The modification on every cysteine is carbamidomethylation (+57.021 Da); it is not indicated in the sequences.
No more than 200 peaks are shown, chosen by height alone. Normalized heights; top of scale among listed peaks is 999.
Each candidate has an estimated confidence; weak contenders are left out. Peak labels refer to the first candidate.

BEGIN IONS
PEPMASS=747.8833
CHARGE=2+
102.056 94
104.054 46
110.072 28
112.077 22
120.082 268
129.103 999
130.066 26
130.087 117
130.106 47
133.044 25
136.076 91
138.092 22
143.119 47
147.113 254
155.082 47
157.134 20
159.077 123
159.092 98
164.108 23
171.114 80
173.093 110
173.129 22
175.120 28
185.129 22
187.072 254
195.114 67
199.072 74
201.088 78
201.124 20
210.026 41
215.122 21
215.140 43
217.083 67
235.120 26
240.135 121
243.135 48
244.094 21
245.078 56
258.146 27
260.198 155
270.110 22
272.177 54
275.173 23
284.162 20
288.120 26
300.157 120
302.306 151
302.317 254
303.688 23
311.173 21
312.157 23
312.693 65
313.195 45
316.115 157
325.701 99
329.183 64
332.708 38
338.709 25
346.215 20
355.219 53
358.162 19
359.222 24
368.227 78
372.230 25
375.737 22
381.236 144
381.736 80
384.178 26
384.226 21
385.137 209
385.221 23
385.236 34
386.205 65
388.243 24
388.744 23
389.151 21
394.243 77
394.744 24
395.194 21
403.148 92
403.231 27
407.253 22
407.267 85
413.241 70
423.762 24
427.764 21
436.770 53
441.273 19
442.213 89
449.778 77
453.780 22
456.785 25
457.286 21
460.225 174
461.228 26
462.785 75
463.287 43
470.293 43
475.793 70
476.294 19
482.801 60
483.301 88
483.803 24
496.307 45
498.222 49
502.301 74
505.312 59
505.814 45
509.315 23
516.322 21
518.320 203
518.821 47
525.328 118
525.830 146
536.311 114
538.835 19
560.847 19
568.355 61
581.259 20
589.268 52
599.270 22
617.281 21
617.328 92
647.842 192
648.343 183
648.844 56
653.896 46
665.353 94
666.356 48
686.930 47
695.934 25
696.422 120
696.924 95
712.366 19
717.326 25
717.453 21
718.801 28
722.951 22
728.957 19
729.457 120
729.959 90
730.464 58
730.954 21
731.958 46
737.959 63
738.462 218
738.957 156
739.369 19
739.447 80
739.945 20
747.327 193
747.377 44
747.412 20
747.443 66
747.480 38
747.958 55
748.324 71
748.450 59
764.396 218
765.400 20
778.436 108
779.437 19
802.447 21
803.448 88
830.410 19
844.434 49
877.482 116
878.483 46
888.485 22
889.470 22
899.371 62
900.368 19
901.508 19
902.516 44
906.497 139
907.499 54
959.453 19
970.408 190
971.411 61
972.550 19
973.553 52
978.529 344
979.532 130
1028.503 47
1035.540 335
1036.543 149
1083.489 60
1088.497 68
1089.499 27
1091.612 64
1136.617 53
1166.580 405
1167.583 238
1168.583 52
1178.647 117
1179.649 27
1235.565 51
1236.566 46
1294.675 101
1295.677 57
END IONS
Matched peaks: 147.113 (y1) | 260.198 (y2) | 407.267 (y3) | 536.311 (y4) | 665.353 (y5) | 778.436 (y6) | 906.497 (y7) | 1035.540 (y8) | 1166.580 (y9) | 1294.675 (y10) | 647.842 (y10^2) | 712.366 (y11^2) | 201.088 (b2) | 329.183 (b3) | 460.225 (b4) | 589.268 (b5) | 717.326 (b6) | 830.410 (b7) | 959.453 (b8) | 1088.497 (b9) | 1235.565 (b10) | 129.103 (y1-18) | 130.087 (y1-17) | 888.485 (y7-18) | 889.470 (y7-17) | 311.173 (b3-18) | 312.157 (b3-17) | 442.213 (b4-18) | 173.093 (a2) | 739.369 (p-17^2) | 389.151 (internal MEQ) | 102.056 (immonium E) | 104.054 (immonium M) | 120.082 (immonium F) | 130.106 (y1-18+i) | 461.228 (b4+i) | 648.343 (y10^2+i) | 648.844 (y10^2+2i) | 666.356 (y5+i) | 779.437 (y6+i) | 907.499 (y7+i) | 1036.543 (y8+i) | 1089.499 (b9+i) | 1167.583 (y9+i) | 1168.583 (y9+2i) | 1236.566 (b10+i) | 1295.677 (y10+i)
Call: AEKMEQLEEFLK
Confidence: very strong
Alternatives: none close
PTMs: none
Elemental formula: C66H107N15O22S
Error: +5.7 ppm
Matched intensity: 36%
Protein match: Oocyte-expressed protein homolog (OOEP, A0JNQ6)
Location: 115-126
Species: Bos taurus

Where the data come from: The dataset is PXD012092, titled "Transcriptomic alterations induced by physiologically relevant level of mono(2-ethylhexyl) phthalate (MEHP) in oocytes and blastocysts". Origin (species): Bos taurus. Sample conditions: material: in vitro matured oocytes (pool of 200). Digest: trypsin. Data were collected on Q Exactive.